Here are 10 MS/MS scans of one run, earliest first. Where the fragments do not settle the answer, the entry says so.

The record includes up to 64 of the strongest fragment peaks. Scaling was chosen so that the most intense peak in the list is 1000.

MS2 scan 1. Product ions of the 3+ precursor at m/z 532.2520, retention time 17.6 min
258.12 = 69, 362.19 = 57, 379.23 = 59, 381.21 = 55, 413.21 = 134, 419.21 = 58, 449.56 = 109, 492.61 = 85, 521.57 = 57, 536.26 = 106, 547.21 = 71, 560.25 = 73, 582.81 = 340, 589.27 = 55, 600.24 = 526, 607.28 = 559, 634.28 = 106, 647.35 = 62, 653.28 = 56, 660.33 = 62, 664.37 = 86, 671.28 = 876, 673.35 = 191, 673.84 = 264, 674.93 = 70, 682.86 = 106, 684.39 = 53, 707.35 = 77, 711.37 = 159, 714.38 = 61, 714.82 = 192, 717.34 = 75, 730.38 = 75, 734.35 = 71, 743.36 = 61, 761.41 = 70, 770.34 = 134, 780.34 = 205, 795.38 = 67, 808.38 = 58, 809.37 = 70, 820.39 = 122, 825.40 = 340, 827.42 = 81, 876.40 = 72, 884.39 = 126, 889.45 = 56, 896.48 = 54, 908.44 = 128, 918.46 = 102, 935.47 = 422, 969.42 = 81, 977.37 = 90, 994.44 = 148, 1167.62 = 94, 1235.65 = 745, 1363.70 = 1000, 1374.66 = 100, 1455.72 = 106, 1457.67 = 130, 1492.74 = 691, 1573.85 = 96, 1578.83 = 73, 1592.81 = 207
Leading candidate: KHIM(ox)GQNVADYM(ox)R
Estimated probability: 90%
Chemical formula: C66H107N21O21S2; Backbone bonds with an ion: 4 of 12; From protein: Large ribosomal subunit protein uL18 (RPL5, P46777); Measured neutral mass: 1593.734 Da
Peak assignments: 413.21 (b7^2) | 600.24 (y4) | 607.28 (y5-CH4SO) | 653.28 (y5-H2O) | 671.28 (y5) | 711.37 (b6) | 761.41 (b7-CH4SO) | 770.34 (y6) | 808.38 (b7-NH3) | 820.39 (y7-CH4SO) | 825.40 (b7) | 884.39 (y7) | 994.44 (y8-H2O)
Probable co-eluting peptide: VEQATKPSFESGRR (3+, m/z 531.28): 935.47 (y8) | 1235.65 (y11) | 1363.70 (y12) | 1492.74 (y13)

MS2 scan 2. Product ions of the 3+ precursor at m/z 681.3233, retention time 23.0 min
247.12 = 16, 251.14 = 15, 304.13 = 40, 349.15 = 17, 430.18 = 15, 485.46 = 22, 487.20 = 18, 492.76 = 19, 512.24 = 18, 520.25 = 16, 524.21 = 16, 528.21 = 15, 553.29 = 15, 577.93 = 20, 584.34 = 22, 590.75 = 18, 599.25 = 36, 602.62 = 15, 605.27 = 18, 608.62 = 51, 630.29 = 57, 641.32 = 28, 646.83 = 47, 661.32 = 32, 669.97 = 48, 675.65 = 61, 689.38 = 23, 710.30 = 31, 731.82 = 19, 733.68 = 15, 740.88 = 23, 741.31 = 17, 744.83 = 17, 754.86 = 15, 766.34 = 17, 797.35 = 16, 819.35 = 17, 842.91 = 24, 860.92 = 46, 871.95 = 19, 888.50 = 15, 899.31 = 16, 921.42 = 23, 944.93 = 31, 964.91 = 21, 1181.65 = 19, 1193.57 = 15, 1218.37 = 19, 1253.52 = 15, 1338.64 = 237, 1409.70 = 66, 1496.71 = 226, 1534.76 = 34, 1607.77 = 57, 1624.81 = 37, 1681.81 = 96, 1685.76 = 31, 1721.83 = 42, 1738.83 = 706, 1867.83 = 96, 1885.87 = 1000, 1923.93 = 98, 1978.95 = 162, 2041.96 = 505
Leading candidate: GVM(ox)GGQSAGPQHTEAETIQK
Estimated probability: 90%
Chemical formula: C83H136N26O32S; Backbone bonds with an ion: 8 of 19; From protein: General vesicular transport factor p115 (USO1, O60763); Measured neutral mass: 2040.948 Da
Peak assignments: 304.13 (b3) | 520.25 (y9-NH3^2) | 528.21 (b6-H2O) | 641.32 (y11^2) | 661.32 (y12-NH3^2) | 675.65 (p-NH3^3) | 689.38 (y6) | 819.35 (b17-NH3^2) | 860.92 (y17-H2O^2) | 1409.70 (y13) | 1496.71 (y14) | 1607.77 (y15-NH3) | 1624.81 (y15) | 1681.81 (y16) | 1721.83 (y17-NH3) | 1738.83 (y17) | 1867.83 (y18-H2O) | 1885.87 (y18) | 2041.96 (p)

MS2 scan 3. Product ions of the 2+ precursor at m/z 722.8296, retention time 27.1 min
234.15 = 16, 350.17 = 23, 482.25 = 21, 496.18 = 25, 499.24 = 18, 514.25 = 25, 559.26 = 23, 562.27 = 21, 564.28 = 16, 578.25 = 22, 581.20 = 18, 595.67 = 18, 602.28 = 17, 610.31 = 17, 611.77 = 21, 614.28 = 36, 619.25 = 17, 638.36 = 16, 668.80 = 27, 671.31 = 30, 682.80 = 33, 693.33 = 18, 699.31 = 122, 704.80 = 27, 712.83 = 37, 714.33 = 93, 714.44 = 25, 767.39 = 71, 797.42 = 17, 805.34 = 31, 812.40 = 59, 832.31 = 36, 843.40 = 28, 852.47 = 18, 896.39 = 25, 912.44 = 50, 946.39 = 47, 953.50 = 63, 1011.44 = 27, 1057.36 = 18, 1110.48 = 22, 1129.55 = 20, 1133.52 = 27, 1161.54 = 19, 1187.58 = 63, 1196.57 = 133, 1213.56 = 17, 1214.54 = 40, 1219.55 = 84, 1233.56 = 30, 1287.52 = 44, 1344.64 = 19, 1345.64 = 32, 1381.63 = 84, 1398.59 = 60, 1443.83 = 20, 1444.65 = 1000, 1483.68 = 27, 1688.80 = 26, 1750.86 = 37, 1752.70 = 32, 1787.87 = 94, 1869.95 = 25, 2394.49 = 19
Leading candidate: TM(ox)QDSVEDFKTK
Estimated probability: 90%
Chemical formula: C60H97N15O24S; Backbone bonds with an ion: 4 of 11; From protein: Keratin, type II cytoskeletal 4 (KRT4, P19013); Measured neutral mass: 1443.645 Da
Peak assignments: 614.28 (b6-CH4SO) | 638.36 (y5) | 714.33 (p-NH3^2) | 767.39 (y6) | 953.50 (y8) | 1196.57 (y10)

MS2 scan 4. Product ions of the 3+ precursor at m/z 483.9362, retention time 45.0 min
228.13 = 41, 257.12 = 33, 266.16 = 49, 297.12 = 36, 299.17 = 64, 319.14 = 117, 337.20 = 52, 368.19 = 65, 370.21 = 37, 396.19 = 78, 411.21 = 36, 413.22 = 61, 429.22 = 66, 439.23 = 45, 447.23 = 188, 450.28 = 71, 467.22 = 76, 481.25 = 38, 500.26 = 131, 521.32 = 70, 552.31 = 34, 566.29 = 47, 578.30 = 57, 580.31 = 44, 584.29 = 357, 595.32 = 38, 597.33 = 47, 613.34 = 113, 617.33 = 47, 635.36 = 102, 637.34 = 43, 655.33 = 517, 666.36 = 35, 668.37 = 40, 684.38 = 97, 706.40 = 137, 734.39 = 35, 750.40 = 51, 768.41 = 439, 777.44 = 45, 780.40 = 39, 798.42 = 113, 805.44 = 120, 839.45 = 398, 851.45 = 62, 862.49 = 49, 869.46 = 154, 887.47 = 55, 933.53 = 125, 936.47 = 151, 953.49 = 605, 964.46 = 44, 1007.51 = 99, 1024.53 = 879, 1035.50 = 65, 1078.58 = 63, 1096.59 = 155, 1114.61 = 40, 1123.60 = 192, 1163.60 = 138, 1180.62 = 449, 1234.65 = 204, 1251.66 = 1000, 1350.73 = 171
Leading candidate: VVAGVANALAHKYH
Estimated probability: 99%
Chemical formula: C66H104N20O17; Backbone bonds with an ion: 12 of 13; Measured neutral mass: 1448.787 Da
Peak assignments: 228.13 (VAG internal) | 257.12 (ANA internal) | 266.16 (HK internal) | 299.17 (NAL internal) | 319.14 (y2) | 337.20 (AHK internal) | 370.21 (ANAL internal) | 429.22 (y3-H2O) | 447.23 (y3) | 450.28 (LAHK internal) | 500.26 (AHKY internal) | 584.29 (y4) | 655.33 (y5) | 768.41 (y6) | 839.45 (y7) | 936.47 (y8-NH3) | 953.49 (y8) | 1007.51 (y9-NH3) | 1024.53 (y9) | 1123.60 (y10) | 1163.60 (y11-NH3) | 1180.62 (y11) | 1251.66 (y12) | 1350.73 (y13)

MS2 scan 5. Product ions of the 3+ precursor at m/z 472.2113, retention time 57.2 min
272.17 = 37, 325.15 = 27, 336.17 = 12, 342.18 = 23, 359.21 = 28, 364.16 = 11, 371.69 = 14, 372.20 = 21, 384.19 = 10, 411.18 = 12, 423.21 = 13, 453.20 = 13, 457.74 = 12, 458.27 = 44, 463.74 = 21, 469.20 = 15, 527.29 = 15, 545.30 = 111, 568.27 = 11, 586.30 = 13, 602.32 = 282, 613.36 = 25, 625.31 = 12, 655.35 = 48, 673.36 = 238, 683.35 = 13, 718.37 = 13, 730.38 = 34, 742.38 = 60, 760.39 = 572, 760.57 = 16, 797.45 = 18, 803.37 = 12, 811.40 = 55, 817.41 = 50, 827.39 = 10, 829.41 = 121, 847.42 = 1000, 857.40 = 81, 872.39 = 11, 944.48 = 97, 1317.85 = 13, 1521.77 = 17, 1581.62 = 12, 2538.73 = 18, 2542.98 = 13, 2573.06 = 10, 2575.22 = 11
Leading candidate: SAFDM(ox)SHGFFPR
Estimated probability: 65%
Measured neutral mass: 1413.612 Da
Peak assignments: 272.17 (y2) | 760.39 (y6) | 829.41 (y7-H2O) | 847.42 (y7)

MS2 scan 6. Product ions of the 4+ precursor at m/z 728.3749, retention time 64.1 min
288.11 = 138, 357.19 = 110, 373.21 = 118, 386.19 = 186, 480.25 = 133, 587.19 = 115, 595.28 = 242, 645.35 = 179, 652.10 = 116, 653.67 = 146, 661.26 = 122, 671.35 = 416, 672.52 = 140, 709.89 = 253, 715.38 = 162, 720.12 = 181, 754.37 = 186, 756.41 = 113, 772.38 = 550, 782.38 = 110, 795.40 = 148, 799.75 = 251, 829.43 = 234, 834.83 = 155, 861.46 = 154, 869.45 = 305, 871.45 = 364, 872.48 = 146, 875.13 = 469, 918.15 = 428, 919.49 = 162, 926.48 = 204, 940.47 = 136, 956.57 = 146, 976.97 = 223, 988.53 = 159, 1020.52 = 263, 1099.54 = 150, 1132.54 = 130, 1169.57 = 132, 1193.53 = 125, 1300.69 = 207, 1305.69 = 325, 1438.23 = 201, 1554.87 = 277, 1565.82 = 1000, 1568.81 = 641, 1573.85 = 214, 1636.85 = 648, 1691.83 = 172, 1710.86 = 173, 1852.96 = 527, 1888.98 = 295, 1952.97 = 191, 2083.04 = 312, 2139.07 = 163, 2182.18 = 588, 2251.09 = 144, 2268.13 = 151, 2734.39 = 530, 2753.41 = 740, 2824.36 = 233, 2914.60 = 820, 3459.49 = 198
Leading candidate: SAELNKEVSTNTAM(ox)IQTSKTEITELR
Estimated probability: 99%
Chemical formula: C120H208N34O47S; Backbone bonds with an ion: 13 of 25; From protein: Keratin, type I cytoskeletal 13 (KRT13, P13646); Measured neutral mass: 2909.470 Da
Peak assignments: 288.11 (b3) | 709.89 (y12^2) | 754.37 (b7-H2O) | 772.38 (b7) | 861.46 (y7) | 869.45 (y15^2) | 871.45 (b8) | 875.13 (y23^3) | 918.15 (y24^3) | 926.48 (y16^2) | 940.47 (b9-H2O) | 1020.52 (y18^2) | 1305.69 (y11) | 1565.82 (y13) | 1636.85 (y14) | 1888.98 (y17-CH4SO) | 1952.97 (y17) | 2139.07 (y19) | 2251.09 (y20-NH3) | 2268.13 (y20) | 2734.39 (y24-H2O)

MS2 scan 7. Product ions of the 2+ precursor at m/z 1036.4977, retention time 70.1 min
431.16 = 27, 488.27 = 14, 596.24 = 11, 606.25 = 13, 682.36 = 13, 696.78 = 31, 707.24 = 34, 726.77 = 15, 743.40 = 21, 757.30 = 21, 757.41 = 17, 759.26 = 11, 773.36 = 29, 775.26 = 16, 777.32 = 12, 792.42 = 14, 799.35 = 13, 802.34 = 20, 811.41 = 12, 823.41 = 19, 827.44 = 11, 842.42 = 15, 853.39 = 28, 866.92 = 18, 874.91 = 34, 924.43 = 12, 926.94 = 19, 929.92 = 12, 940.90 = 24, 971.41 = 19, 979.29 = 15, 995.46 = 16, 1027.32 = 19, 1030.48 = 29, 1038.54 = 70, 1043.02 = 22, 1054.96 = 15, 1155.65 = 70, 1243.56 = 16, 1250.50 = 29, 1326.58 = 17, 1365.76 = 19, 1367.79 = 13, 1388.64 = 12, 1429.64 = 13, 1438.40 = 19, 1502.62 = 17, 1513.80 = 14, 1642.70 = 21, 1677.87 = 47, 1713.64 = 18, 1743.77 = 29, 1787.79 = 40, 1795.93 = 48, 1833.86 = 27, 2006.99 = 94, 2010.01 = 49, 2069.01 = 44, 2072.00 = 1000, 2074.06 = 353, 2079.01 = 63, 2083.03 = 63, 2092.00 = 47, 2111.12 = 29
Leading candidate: (ac)-SM(ox)PDAM(ox)PLPGVGEELKQAK
Estimated probability: 60%
Measured neutral mass: 2070.981 Da
Peak assignments: 707.24 (b6) | 792.42 (y15^2) | 1155.65 (y11) | 1365.76 (y13) | 1795.93 (y17) | 2072.00 (p)

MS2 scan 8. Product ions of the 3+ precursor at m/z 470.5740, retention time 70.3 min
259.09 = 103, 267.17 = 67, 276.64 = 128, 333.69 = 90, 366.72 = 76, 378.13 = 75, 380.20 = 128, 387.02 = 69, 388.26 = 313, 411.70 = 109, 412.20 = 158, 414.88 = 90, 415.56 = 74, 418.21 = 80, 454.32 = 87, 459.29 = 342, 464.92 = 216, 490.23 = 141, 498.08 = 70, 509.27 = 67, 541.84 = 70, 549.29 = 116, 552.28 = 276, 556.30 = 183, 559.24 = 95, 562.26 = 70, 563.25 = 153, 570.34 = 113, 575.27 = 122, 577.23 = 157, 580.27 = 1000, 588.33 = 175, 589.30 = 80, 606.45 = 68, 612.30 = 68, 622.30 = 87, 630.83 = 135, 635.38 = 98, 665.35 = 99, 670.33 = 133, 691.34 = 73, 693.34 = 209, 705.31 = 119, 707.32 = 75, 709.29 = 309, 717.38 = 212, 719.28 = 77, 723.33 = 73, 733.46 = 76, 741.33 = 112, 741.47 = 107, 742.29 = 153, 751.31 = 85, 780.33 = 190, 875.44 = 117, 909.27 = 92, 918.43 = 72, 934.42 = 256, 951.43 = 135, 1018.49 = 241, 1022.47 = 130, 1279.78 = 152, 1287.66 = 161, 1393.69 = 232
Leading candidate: SM(ox)QAKM(ox)LEQRR
Estimated probability: 85%
Chemical formula: C55H100N20O19S2; Backbone bonds with an ion: 4 of 10; From protein: IQ domain-containing protein F6 (IQCF6, A8MYZ5); Measured neutral mass: 1408.700 Da
Peak assignments: 411.70 (b7^2) | 562.26 (b5) | 588.33 (y4) | 709.29 (b6) | 934.42 (b8-NH3) | 951.43 (b8)

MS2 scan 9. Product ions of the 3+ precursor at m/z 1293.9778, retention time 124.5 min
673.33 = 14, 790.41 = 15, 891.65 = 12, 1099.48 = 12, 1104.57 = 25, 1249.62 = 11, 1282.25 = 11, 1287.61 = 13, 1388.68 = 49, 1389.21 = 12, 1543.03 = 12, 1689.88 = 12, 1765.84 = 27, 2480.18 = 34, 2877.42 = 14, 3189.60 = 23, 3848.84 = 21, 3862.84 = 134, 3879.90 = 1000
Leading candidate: TASGGAFVVSQVPSLPLPDQYPPSQITDLDATVHEDK
Estimated probability: 60%
Measured neutral mass: 3878.912 Da
Peak assignments: 673.33 (b8-H2O) | 790.41 (b9) | 1104.57 (b12) | 1388.68 (y25^2) | 1765.84 (y16) | 3189.60 (y29)

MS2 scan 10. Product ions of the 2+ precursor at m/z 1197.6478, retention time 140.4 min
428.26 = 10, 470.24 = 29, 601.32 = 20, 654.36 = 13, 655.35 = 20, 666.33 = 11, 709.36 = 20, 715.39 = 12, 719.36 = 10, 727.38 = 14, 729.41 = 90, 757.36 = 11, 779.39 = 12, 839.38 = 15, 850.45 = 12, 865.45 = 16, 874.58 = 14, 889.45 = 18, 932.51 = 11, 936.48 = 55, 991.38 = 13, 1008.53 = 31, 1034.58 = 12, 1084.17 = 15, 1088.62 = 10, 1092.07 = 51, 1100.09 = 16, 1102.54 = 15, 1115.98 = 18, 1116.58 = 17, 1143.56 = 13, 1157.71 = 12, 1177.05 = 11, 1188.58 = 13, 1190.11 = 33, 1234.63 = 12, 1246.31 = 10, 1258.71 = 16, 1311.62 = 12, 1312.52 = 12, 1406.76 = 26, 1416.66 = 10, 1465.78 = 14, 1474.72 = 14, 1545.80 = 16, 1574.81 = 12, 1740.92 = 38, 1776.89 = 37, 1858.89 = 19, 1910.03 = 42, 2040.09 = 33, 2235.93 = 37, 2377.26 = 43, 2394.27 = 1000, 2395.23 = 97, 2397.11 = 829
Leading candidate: VLGSEPAPVSAETLLSQAVEQLR
Estimated probability: 60%
Measured neutral mass: 2393.281 Da
Peak assignments: 654.36 (b7) | 729.41 (y13^2) | 1008.53 (b11) | 1740.92 (y16) | 2394.27 (p)

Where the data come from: The sample comes from Homo sapiens. Experimental condition: material: esophageal biopsy. The protease here was trypsin. Instrument of acquisition: timsTOF Pro 2.